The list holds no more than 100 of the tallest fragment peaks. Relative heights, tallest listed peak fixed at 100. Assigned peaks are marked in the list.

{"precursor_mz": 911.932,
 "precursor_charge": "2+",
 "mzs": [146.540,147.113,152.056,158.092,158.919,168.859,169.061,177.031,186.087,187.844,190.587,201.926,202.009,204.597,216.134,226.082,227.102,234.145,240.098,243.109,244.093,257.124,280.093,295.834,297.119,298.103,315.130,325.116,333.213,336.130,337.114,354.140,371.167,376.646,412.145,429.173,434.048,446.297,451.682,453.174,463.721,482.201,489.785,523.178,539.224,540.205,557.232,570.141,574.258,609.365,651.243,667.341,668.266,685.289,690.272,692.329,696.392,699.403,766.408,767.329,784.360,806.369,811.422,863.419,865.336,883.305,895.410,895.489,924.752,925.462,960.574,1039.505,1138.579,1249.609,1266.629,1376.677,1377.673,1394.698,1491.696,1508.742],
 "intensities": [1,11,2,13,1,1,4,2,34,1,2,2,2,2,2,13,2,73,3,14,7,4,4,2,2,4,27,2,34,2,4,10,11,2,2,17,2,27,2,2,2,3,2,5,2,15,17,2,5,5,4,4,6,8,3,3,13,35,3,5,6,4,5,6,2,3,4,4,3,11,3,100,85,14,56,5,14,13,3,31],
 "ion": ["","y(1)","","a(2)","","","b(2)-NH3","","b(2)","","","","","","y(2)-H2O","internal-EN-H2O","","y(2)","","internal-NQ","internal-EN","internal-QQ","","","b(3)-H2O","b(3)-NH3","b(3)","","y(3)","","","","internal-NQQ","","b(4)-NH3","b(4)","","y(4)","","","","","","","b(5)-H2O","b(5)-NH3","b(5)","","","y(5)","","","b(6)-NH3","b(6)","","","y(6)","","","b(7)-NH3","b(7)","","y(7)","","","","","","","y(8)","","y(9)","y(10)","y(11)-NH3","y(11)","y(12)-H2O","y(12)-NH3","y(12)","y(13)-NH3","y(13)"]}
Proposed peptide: NAENQQVNNDSYLVSK
Certainty: firm
Modifications: none
Calculated mass: 1821.8493 Da
Matched intensity: 82%
Cleavages seen: 14 of 15
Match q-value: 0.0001
Protein: Large subunit GTPase 1 homolog (Lsg1, Q3UM18)
Residues: 337-352
Neutral mass: 1821.849 Da

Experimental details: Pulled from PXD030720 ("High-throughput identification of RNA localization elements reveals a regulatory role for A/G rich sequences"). This one is from Mus musculus. Experimental condition: material: RNA pull-down eluate from differentiated neuronal cell lysate; extract: desthiobiotinylated RNA affinity purification. Proteins were digested with trypsin. Acquired on Q Exactive HF. Processing: isotope clusters collapsed and converted to charge 1; other peaks left as measured.